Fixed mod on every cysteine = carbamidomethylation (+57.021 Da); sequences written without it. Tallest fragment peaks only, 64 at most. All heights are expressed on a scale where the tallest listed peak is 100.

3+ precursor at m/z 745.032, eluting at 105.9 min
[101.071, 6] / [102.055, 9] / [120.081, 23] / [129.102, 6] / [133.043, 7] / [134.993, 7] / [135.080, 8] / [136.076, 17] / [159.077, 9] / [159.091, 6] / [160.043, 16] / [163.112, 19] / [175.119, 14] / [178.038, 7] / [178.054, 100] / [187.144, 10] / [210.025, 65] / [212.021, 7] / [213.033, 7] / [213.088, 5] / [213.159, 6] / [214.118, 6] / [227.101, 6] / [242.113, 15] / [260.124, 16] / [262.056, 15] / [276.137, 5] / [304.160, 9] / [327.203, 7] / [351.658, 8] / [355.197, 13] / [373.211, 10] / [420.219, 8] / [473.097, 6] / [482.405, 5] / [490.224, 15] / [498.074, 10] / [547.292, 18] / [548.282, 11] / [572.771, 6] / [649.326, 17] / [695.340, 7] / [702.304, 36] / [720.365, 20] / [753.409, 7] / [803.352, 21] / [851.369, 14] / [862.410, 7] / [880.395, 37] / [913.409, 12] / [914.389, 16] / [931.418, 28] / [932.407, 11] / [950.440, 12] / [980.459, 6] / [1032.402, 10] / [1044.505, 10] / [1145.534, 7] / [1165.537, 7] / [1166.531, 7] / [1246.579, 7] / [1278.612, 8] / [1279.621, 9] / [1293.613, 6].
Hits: {"SATIVADLSETTIQTPDGEER": "99%"}
Modifications: none
Molecular formula: C92H153N25O39
Matched intensity: 31%
Cleavages seen: 12 of 20
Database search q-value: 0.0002
From protein: Aladin (AAAS, Q9NRG9)
Order not shown by the fragments: S1-A2, V5-E10, P16-D17, G18-E19
Ion assignments:
[101.071, 6] "immonium Q" / [102.055, 9] "immonium E" / [120.081, 23] "?" / [129.102, 6] "?" / [133.043, 7] "?" / [134.993, 7] "?" / [135.080, 8] "?" / [136.076, 17] "?" / [159.077, 9] "b2" / [159.091, 6] "?" / [160.043, 16] "?" / [163.112, 19] "?" / [175.119, 14] "y1" / [178.038, 7] "?" / [178.054, 100] "?" / [187.144, 10] "?" / [210.025, 65] "?" / [212.021, 7] "?" / [213.033, 7] "?" / [213.088, 5] "?" / [213.159, 6] "?" / [214.118, 6] "?" / [227.101, 6] "?" / [242.113, 15] "b3-H2O" / [260.124, 16] "b3" / [262.056, 15] "?" / [276.137, 5] "?" / [304.160, 9] "y2" / [327.203, 7] "?" / [351.658, 8] "y6++" / [355.197, 13] "b4-H2O" / [373.211, 10] "b4" / [420.219, 8] "?" / [473.097, 6] "?" / [482.405, 5] "?" / [490.224, 15] "y4" / [498.074, 10] "?" / [547.292, 18] "?" / [548.282, 11] "?" / [572.771, 6] "?" / [649.326, 17] "?" / [695.340, 7] "?" / [702.304, 36] "y6" / [720.365, 20] "?" / [753.409, 7] "b8-H2O" / [803.352, 21] "y7" / [851.369, 14] "?" / [862.410, 7] "?" / [880.395, 37] "?" / [913.409, 12] "y8-H2O" / [914.389, 16] "y8-NH3" / [931.418, 28] "y8" / [932.407, 11] "?" / [950.440, 12] "?" / [980.459, 6] "?" / [1032.402, 10] "?" / [1044.505, 10] "y9" / [1145.534, 7] "y10" / [1165.537, 7] "?" / [1166.531, 7] "?" / [1246.579, 7] "y11" / [1278.612, 8] "?" / [1279.621, 9] "?" / [1293.613, 6] "?".

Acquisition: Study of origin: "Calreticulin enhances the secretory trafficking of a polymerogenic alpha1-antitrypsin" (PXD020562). The sample was prepared from Homo sapiens. Digest: trypsin. Fragmentation was carried out by HCD.